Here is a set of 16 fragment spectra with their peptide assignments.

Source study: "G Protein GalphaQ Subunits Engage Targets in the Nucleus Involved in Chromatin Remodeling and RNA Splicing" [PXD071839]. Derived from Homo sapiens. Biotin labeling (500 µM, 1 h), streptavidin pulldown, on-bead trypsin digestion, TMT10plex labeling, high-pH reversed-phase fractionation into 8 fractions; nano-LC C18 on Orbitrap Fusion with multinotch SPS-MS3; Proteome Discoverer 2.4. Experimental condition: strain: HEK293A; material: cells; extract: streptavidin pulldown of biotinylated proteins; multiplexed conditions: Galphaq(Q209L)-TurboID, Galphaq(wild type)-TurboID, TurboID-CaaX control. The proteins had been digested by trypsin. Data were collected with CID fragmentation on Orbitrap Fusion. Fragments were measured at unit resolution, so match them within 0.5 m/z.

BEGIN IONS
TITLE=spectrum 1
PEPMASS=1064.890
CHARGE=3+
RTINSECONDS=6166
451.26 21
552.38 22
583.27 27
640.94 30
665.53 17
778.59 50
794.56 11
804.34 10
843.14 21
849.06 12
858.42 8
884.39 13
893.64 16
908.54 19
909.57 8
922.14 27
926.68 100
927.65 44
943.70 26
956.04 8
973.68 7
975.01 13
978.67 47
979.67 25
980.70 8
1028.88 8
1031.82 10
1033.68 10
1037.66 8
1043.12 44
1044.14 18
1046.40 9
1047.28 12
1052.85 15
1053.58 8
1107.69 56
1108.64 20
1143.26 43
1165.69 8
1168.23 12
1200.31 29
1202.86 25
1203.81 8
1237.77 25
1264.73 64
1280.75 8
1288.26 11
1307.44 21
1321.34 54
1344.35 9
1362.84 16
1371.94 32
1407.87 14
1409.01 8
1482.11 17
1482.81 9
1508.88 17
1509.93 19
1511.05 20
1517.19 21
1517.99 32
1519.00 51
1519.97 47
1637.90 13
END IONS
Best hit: [TMTpro]-AIEK[TMTpro]DDC[Carbamidomethyl]DETGIEEANELTK[TMTpro] (prob. 0.99)
Fragment matches:
- y_1, 451.26
- y_2, 552.38
- y_3, 665.53
- y_4, 794.56
- y_5, 908.54
- y_8, 1237.77
- y_10, 1407.87
- y_11, 1508.88
- y_12, 1637.90
- y_17++, 1288.26
- b_5, 1165.69
- b_6, 1280.75
- b_6++, 640.94
- b_8++, 778.59
- b_9++, 843.14
- b_10++, 893.64
- b_11++, 922.14
- b_12++, 978.67
- b_13++, 1043.12
- b_14++, 1107.69
- b_15++, 1143.26
- b_16++, 1200.31
- b_17++, 1264.73
- b_18++, 1321.34
- b_19++, 1371.94
- b_4-NH3, 1033.68
- b_19-H2O++, 1362.84
- y_5 iso1, 909.57
- y_10 iso1, 1409.01
- y_11 iso1, 1509.93

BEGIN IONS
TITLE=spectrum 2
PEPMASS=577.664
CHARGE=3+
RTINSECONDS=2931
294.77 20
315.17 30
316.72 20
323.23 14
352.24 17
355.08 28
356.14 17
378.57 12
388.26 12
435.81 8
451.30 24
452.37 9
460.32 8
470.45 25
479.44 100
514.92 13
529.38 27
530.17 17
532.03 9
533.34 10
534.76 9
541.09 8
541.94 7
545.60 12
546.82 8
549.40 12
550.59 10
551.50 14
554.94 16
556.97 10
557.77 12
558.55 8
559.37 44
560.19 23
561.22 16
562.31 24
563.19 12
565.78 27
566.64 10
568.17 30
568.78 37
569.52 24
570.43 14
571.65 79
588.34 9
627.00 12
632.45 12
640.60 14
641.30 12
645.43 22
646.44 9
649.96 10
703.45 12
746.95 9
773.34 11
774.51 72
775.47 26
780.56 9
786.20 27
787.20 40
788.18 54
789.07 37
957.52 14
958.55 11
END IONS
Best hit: [TMTpro]-QAQAAPSQGHK[TMTpro] (prob. 0.99)
Fragment matches:
- y_1, 451.30
- y_2, 588.34
- y_3, 645.43
- y_4, 773.34
- y_6, 957.52
- y_6++, 479.44
- y_7++, 514.92
- y_10++, 649.96
- b_3, 632.45
- b_4, 703.45
- b_5, 774.51
- parent-H2O+++, 571.65
- y_1 iso1, 452.37
- y_3 iso1, 646.44
- b_5 iso1, 775.47

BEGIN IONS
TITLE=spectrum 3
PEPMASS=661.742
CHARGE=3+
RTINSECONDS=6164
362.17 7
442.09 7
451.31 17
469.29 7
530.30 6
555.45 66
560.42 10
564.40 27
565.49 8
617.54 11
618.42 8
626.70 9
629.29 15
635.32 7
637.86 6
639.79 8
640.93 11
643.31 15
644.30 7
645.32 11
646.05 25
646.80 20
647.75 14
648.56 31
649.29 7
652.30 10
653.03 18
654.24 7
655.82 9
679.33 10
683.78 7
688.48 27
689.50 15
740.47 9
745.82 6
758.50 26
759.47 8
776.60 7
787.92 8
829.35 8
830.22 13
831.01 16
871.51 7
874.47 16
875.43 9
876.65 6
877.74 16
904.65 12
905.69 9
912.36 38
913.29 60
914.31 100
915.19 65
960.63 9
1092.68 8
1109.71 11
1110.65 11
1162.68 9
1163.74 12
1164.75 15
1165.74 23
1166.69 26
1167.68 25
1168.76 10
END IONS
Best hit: [TMTpro]-GAAIAWPEK[TMTpro]K[TMTpro] (prob. 0.99)
Fragment matches:
- y_1, 451.31
- y_4, 1109.71
- y_4++, 555.45
- y_5++, 648.56
- y_6++, 683.78
- y_7++, 740.47
- b_1, 362.17
- b_4, 617.54
- b_5, 688.48
- b_6, 874.47
- y_4-NH3, 1092.68
- parent-H2O+++, 655.82
- b_5 iso1, 689.50
- b_6 iso1, 875.43

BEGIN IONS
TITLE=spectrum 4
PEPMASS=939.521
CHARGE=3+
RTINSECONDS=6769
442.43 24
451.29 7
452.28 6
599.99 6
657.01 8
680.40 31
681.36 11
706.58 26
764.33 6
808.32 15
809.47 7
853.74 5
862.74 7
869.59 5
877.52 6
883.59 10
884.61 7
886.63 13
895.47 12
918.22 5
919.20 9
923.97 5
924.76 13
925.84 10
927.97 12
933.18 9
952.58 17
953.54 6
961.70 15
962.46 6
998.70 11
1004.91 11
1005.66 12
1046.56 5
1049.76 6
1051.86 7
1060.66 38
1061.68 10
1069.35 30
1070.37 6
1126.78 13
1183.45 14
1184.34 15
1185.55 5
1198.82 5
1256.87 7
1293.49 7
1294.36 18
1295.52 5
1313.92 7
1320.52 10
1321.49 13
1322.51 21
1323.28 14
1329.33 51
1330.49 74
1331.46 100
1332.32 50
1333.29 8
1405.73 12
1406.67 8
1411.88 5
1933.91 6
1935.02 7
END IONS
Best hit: [TMTpro]-FLDQSGPPSGDVNSLDK[TMTpro]K[TMTpro] (prob. 0.99)
Fragment matches:
- y_1, 451.29
- y_2, 883.59
- y_2++, 442.43
- y_3, 998.70
- y_5, 1198.82
- y_5++, 599.99
- y_6++, 657.01
- y_7, 1411.88
- y_7++, 706.58
- y_12++, 933.18
- y_13++, 961.70
- y_14++, 1004.91
- y_15++, 1069.35
- y_16++, 1126.78
- b_3, 680.40
- b_4, 808.32
- b_5, 895.47
- b_7, 1049.76
- b_11, 1405.73
- b_16, 1933.91
- y_12-H2O++, 923.97
- b_5-H2O, 877.52
- b_6 or y_13-H2O++, 952.58
- y_17++ or b_17++, 1183.45
- b_3 iso1, 681.36
- b_4 iso1, 809.47
- b_11 iso1, 1406.67
- b_16 iso1, 1935.02

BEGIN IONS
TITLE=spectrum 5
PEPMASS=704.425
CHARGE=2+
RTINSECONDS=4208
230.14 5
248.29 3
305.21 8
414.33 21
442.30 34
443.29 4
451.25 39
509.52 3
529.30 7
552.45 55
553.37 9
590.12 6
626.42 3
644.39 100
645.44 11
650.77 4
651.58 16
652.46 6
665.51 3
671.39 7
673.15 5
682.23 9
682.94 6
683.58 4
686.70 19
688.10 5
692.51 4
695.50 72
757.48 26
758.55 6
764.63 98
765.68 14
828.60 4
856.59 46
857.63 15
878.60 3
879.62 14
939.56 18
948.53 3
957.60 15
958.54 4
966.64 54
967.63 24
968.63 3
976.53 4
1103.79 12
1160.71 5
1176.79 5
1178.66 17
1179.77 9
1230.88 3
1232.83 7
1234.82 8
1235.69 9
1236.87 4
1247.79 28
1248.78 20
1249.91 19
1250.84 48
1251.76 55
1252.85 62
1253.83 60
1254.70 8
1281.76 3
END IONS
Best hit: [TMTpro]-HSDLVTK[TMTpro] (prob. 0.99)
Fragment matches:
- y_1, 451.25
- y_2, 552.45
- y_3, 651.58
- y_4, 764.63
- y_5, 879.62
- y_6, 966.64
- b_1, 442.30
- b_2, 529.30
- b_3, 644.39
- b_4, 757.48
- b_5, 856.59
- b_6, 957.60
- y_6-H2O, 948.53
- b_3-H2O, 626.42
- b_6-H2O, 939.56
- a_1, 414.33
- a_5, 828.60
- parent-H2O++, 695.50
- b_1 iso1, 443.29
- y_2 iso1, 553.37
- b_3 iso1, 645.44
- y_3 iso1, 652.46
- b_4 iso1, 758.55
- y_4 iso1, 765.68
- b_5 iso1, 857.63
- b_6 iso1, 958.54
- y_6 iso1, 967.63

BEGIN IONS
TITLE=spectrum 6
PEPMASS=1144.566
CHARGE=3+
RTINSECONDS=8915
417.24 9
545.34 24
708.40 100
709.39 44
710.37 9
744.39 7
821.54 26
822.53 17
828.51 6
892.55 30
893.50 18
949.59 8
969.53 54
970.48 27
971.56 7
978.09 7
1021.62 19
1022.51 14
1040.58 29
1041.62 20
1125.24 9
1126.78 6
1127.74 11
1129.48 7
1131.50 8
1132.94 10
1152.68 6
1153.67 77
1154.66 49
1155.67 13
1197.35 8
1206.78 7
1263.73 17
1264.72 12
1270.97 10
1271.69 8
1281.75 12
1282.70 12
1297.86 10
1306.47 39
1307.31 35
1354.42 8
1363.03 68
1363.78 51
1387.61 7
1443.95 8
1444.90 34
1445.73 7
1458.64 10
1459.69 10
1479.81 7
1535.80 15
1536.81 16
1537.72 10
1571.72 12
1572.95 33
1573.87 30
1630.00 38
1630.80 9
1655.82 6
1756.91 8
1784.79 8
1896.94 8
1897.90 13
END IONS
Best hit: [TMTpro]-TGDDYIAIGADEEELGSQIEEAIYQEIR (prob. 0.90)
Fragment matches:
- y_3, 417.24
- y_4, 545.34
- y_5, 708.40
- y_6, 821.54
- y_7, 892.55
- y_8, 1021.62
- y_10, 1263.73
- y_13, 1535.80
- b_6, 969.53
- b_7, 1040.58
- b_8, 1153.67
- b_10, 1281.75
- b_15, 1896.94
- b_21++, 1270.97
- b_22++, 1306.47
- b_23++, 1363.03
- b_26++, 1572.95
- b_20-H2O++, 1197.35
- a_5, 828.51
- y_5 iso1, 709.39
- y_6 iso1, 822.53
- y_7 iso1, 893.50
- b_6 iso1, 970.48
- y_8 iso1, 1022.51
- b_7 iso1, 1041.62
- b_8 iso1, 1154.66
- y_10 iso1, 1264.72
- b_10 iso1, 1282.70
- y_13 iso1, 1536.81

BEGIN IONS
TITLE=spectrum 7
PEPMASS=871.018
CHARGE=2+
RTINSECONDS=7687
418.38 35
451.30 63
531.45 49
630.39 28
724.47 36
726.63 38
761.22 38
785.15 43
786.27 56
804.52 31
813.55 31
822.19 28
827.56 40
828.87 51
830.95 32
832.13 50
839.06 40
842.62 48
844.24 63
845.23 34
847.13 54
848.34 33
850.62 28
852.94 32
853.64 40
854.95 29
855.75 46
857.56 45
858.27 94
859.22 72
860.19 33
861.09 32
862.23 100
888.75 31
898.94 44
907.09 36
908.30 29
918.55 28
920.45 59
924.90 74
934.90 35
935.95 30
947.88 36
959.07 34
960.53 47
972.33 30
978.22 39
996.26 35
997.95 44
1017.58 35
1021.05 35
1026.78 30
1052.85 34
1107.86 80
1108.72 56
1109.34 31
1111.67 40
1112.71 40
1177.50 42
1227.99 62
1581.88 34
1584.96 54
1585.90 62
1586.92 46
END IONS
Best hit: [TMTpro]-LLVC[Carbamidomethyl]QVC[Carbamidomethyl]IK[TMTpro] (prob. 0.90)
Fragment matches:
- y_1, 451.30
- y_3, 724.47
- y_6, 1111.67
- b_1, 418.38
- b_2, 531.45
- b_3, 630.39
- b_5, 918.55
- b_6, 1017.58
- b_7, 1177.50
- parent-H2O++, 862.23

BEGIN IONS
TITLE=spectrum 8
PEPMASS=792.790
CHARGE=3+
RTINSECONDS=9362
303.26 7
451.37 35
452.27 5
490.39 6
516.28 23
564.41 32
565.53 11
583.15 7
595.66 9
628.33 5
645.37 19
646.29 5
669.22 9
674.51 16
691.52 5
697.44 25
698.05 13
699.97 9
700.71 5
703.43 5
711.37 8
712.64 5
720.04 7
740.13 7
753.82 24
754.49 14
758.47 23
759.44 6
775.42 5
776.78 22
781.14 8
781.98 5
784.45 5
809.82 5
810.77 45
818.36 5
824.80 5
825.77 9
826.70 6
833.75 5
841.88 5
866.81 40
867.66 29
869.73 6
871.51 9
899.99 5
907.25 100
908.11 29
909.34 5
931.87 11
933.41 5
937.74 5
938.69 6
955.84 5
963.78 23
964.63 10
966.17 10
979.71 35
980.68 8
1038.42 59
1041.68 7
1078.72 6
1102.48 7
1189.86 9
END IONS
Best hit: [TMTpro]-FIDLDGLSC[Carbamidomethyl]ILNFLK[TMTpro] (prob. 0.99)
Fragment matches:
- y_1, 451.37
- y_2, 564.41
- y_3, 711.37
- y_4, 825.77
- y_5, 938.69
- b_7, 1078.72
- b_10++, 720.04
- b_11++, 776.78
- b_13++, 907.25
- b_14++, 963.78
- y_9-H2O++, 697.44
- b_4-H2O, 775.42
- y_4 iso1, 826.70

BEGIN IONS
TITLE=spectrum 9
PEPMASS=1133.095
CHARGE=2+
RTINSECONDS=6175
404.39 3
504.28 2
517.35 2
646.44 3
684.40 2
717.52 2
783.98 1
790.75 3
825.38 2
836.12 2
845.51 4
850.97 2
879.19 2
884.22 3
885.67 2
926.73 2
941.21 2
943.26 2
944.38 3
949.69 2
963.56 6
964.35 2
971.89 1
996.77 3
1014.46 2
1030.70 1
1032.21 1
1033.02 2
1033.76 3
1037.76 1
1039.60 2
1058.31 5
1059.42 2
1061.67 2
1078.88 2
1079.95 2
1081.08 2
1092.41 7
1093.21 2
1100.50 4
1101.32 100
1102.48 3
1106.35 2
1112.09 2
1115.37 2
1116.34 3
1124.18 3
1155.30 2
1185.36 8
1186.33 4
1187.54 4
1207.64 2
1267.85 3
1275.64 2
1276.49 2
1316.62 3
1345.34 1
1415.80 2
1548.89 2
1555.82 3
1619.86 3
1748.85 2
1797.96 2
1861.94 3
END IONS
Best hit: [TMTpro]-VLEGM[Oxidation]VEENQVNVEVTR (prob. 0.90)
Fragment matches:
- y_4, 504.28
- y_6, 717.52
- y_8, 944.38
- y_10, 1187.54
- y_11, 1316.62
- y_14, 1619.86
- y_16, 1861.94
- b_1, 404.39
- b_2, 517.35
- b_3, 646.44
- b_8, 1207.64
- parent-H2O++, 1124.18

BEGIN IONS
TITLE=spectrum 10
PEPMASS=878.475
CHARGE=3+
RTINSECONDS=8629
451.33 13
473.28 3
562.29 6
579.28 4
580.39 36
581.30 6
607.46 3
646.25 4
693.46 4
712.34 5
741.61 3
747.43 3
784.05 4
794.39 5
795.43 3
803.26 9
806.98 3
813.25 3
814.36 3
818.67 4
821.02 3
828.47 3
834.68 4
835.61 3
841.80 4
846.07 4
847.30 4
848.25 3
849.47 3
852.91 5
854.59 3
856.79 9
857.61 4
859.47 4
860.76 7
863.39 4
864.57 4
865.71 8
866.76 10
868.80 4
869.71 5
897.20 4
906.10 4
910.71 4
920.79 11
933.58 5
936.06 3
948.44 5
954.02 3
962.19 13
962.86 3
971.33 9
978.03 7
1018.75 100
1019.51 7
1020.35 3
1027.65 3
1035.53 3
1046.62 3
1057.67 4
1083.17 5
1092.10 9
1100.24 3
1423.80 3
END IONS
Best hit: [TMTpro]-ANVVC[Carbamidomethyl]VVYDVSEEATIEK[TMTpro] (prob. 0.99)
Fragment matches:
- y_1, 451.33
- y_2, 580.39
- y_3, 693.46
- b_7, 1046.62
- b_10, 1423.80
- b_14++, 920.79
- b_15++, 971.33
- b_17++, 1092.10
- b_2-NH3, 473.28
- b_15-H2O++, 962.19
- b_16-H2O++, 1018.75
- y_2 iso1, 581.30

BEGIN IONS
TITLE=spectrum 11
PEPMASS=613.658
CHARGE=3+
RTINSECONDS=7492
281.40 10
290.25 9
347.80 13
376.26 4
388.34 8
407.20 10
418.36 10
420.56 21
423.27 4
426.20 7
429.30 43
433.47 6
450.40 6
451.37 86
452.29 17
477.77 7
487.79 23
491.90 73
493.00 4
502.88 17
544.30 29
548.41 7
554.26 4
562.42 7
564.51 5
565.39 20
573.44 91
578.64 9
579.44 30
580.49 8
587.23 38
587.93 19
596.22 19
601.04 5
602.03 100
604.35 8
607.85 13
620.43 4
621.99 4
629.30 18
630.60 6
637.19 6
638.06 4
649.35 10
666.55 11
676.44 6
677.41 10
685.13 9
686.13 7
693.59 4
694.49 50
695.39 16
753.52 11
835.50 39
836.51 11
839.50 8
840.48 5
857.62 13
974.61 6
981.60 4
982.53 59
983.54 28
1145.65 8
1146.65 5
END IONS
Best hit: [TMTpro]-ATGDWFYDQK[TMTpro] (prob. 0.99)
Fragment matches:
- y_1, 451.37
- y_2, 579.44
- y_2++, 290.25
- y_3, 694.49
- y_3++, 347.80
- y_4, 857.62
- y_4++, 429.30
- y_5++, 502.88
- y_6++, 596.22
- b_1, 376.26
- b_4, 649.35
- b_5, 835.50
- b_5++, 418.36
- b_6, 982.53
- b_6++, 491.90
- b_7, 1145.65
- b_7++, 573.44
- y_2-NH3, 562.42
- y_3-H2O, 676.44
- y_3-NH3, 677.41
- y_4-H2O, 839.50
- b_7-H2O++, 564.51
- b_8-H2O++, 621.99
- parent-H2O+++, 607.85
- y_1 iso1, 452.29
- y_2 iso1, 580.49
- y_3 iso1, 695.39
- b_5 iso1, 836.51
- b_6 iso1, 983.54
- b_7 iso1, 1146.65

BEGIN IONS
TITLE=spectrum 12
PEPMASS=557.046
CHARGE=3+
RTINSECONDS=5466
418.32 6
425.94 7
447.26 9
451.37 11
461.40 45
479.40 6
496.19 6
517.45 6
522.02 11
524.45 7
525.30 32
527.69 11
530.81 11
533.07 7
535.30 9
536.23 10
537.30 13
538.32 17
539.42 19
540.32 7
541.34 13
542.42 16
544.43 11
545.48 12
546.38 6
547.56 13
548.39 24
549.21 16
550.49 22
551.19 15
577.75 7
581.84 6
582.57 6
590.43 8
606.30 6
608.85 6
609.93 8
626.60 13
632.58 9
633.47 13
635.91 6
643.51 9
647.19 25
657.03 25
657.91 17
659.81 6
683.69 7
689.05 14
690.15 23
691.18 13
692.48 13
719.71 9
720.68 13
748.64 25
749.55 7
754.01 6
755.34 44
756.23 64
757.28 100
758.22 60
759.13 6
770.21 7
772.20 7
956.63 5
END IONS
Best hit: [TMTpro]-IK[TMTpro]APLSK[TMTpro] (prob. 0.90)
Fragment matches:
- y_1, 451.37
- y_2, 538.32
- y_4, 748.64
- y_6++, 626.60
- b_1, 418.32
- b_2++, 425.94
- b_3++, 461.40
- b_6++, 609.93
- y_3-H2O, 633.47
- parent-H2O+++, 551.19
- y_4 iso1, 749.55

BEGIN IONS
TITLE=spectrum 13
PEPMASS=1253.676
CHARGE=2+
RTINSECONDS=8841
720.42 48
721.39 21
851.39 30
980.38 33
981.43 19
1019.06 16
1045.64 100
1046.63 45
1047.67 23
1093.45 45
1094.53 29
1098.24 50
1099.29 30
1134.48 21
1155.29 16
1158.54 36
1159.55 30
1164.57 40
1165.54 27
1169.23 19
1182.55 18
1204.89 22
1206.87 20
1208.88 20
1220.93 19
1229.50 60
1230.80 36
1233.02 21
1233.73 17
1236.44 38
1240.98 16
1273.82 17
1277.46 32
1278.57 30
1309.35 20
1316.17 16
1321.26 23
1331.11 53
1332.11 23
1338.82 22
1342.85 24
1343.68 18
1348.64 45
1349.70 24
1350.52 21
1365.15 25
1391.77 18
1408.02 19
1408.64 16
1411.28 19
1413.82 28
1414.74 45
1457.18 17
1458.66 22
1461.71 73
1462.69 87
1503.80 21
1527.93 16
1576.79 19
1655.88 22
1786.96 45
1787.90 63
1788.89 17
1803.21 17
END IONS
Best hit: [TMTpro]-TLSNPLDLALALETTNSLC[Carbamidomethyl]R (prob. 0.90)
Fragment matches:
- y_7, 851.39
- y_8, 980.38
- y_9, 1093.45
- y_10, 1164.57
- y_11, 1277.46
- y_12, 1348.64
- y_13, 1461.71
- y_14, 1576.79
- y_16, 1786.96
- b_4, 720.42
- b_7, 1045.64
- b_8, 1158.54
- b_10, 1342.85
- b_11, 1413.82
- b_13, 1655.88
- b_4 iso1, 721.39
- y_8 iso1, 981.43
- b_7 iso1, 1046.63
- y_9 iso1, 1094.53
- b_8 iso1, 1159.55
- y_10 iso1, 1165.54
- y_11 iso1, 1278.57
- b_10 iso1, 1343.68
- y_12 iso1, 1349.70

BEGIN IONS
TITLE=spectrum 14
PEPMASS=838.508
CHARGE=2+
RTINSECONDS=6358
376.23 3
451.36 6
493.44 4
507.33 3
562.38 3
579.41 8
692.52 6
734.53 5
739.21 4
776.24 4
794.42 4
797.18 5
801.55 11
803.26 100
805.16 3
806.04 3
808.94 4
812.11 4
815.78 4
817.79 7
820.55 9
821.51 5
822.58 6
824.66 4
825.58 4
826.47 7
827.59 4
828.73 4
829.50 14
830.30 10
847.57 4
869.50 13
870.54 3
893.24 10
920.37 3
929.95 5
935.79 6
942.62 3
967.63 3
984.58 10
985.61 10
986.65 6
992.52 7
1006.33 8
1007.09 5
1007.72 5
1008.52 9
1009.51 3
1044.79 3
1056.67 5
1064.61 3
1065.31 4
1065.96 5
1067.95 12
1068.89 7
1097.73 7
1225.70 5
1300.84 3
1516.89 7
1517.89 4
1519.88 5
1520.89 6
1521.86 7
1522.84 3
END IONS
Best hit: [TMTpro]-AMINLHIQK[TMTpro] (prob. 0.99)
Fragment matches:
- y_1, 451.36
- y_2, 579.41
- y_3, 692.52
- y_5, 942.62
- y_6, 1056.67
- y_8, 1300.84
- b_1, 376.23
- b_2, 507.33
- b_4, 734.53
- b_5, 847.57
- b_6, 984.58
- b_7, 1097.73
- b_8, 1225.70
- y_2-NH3, 562.38
- b_6-NH3, 967.63

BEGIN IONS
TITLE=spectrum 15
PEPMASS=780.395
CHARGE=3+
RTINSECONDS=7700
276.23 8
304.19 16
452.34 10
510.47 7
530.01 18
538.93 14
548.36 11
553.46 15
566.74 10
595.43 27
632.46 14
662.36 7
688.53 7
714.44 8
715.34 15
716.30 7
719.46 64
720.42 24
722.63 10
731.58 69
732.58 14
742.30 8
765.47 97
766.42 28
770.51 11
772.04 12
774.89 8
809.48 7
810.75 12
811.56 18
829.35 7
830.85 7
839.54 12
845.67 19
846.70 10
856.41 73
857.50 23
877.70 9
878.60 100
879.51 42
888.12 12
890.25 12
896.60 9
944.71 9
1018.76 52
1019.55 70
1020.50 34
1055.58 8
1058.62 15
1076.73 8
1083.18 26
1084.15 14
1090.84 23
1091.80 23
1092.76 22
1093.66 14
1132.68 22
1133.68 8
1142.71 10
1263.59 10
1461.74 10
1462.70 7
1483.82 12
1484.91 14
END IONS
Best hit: [TMTpro]-FTPDIPTMLYHGTQEER (prob. 0.99)
Fragment matches:
- y_2, 304.19
- y_5, 662.36
- y_6, 719.46
- y_7, 856.41
- y_8, 1019.55
- y_8++, 510.47
- y_9, 1132.68
- y_9++, 566.74
- y_10, 1263.59
- y_12, 1461.74
- y_12++, 731.58
- y_14++, 845.67
- y_16++, 944.71
- b_1, 452.34
- b_2, 553.46
- b_4, 765.47
- b_5, 878.60
- b_7, 1076.73
- b_7++, 538.93
- b_10, 1483.82
- b_12++, 839.54
- b_13++, 890.25
- b_15++, 1018.76
- b_16++, 1083.18
- y_12-H2O++, 722.63
- b_7-H2O, 1058.62
- b_8-H2O++, 595.43
- y_10++ or b_3-H2O, 632.46
- y_6 iso1, 720.42
- b_4 iso1, 766.42
- y_7 iso1, 857.50
- b_5 iso1, 879.51
- y_8 iso1, 1020.50
- y_9 iso1, 1133.68
- y_12 iso1, 1462.70
- b_10 iso1, 1484.91

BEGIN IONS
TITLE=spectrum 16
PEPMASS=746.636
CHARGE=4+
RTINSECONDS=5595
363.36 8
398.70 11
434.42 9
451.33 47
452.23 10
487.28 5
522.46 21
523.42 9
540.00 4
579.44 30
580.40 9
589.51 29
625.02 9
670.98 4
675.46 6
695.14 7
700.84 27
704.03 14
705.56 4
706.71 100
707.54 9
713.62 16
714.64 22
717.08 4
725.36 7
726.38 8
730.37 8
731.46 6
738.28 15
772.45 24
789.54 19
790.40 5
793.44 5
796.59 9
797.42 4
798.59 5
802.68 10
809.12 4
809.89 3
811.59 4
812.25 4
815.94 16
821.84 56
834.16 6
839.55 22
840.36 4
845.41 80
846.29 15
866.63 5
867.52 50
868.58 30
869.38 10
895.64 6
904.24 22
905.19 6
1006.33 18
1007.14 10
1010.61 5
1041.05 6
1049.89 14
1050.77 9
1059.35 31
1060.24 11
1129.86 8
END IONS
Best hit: [TMTpro]-YQEAAPNVANNTGPHAASC[Carbamidomethyl]FGAK[TMTpro] (prob. 0.99)
Fragment matches:
- y_1, 451.33
- y_2, 522.46
- y_3, 579.44
- y_4, 726.38
- y_6++, 487.28
- y_10++, 675.46
- y_11++, 704.03
- y_13++, 811.59
- y_15++, 904.24
- y_17++, 1010.61
- y_18++, 1059.35
- y_18+++, 706.71
- b_3, 725.36
- b_4, 796.59
- b_5, 867.52
- b_12++, 789.54
- b_14++, 866.63
- b_17++, 1006.33
- b_18++, 1049.89
- b_19++, 1129.86
- b_13-H2O++, 809.12
- y_1-NH3 or b_5++, 434.42
- a_5 or y_22+++, 839.55
- y_1 iso1, 452.23
- y_2 iso1, 523.42
- y_3 iso1, 580.40
- b_4 iso1, 797.42